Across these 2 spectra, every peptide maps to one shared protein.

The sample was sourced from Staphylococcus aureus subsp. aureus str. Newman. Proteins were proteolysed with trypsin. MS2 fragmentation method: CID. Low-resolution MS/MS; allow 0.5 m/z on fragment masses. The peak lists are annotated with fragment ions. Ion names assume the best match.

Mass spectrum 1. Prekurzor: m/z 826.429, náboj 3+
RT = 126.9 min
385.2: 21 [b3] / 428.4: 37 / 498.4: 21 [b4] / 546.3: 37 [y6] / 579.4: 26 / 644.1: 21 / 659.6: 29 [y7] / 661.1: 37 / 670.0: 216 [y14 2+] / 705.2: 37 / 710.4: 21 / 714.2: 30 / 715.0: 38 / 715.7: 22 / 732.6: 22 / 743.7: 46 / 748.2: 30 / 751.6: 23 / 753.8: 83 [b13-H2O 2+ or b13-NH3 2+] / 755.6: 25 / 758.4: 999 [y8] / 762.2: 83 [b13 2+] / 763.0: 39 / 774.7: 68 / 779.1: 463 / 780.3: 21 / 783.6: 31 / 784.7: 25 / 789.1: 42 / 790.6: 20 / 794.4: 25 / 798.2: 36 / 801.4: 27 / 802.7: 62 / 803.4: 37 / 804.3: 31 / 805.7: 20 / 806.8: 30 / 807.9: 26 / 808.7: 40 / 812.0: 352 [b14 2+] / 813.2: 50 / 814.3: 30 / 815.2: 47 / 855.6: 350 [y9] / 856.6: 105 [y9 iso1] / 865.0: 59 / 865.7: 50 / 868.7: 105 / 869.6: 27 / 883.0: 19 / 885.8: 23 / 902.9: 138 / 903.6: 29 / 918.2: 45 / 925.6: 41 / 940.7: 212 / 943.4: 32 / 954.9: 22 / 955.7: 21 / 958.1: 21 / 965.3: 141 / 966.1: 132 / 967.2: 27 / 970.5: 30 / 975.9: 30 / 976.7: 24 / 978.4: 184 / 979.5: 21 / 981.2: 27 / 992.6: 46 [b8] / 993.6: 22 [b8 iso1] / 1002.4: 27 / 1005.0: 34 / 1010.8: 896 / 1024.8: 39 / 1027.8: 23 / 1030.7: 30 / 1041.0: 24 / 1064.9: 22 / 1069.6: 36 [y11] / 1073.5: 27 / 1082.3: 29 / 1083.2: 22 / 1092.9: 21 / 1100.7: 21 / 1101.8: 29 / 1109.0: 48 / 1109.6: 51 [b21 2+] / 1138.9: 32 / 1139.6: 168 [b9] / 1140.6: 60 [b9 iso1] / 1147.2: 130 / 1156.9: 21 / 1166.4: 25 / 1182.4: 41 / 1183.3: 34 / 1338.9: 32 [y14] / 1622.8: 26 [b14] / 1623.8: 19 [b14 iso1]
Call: RDLLSEYDFPGDDVPVIAGSALK
Certainty: probable, 90%

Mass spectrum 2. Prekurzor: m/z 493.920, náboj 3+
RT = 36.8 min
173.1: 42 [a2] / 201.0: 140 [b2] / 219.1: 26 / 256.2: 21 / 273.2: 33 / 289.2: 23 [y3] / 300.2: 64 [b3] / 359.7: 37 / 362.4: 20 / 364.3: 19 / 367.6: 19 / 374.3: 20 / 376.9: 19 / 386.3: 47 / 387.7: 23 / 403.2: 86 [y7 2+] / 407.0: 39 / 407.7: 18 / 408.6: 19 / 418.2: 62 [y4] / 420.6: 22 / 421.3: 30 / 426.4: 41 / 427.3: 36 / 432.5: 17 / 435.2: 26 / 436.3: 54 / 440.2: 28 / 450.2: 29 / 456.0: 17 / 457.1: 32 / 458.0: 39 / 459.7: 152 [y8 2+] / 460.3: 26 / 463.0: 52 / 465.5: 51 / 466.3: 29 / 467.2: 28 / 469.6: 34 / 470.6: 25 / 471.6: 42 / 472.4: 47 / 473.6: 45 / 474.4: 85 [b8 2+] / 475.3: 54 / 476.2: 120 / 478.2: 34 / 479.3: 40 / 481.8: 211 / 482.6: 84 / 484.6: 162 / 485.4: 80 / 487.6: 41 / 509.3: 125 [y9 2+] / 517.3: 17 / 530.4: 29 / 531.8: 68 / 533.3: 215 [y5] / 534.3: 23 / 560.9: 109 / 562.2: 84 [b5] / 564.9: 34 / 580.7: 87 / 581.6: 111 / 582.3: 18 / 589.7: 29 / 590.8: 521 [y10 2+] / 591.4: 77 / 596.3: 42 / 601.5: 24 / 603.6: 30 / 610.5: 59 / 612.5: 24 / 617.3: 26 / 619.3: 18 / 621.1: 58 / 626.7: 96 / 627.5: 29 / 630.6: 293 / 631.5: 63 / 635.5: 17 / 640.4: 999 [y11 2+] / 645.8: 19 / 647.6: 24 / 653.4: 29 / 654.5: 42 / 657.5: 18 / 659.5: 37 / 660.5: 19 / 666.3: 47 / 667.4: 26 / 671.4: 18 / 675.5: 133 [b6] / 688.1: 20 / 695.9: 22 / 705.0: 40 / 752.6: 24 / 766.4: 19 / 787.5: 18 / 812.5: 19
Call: AEVYVLSK[+57.0215]DEGGR
Certainty: probable, 85%
Other possibilities: something else, unlikely, 15%

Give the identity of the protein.
Elongation factor Tu (tuf, A6QEK0).

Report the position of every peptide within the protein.
RDLLSEYDFPGDDVPVIAGSALK (155-177), AEVYVLSKDEGGR (307-319).

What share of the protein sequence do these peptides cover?
The protein has 394 residues and they cover 36 of them (9%).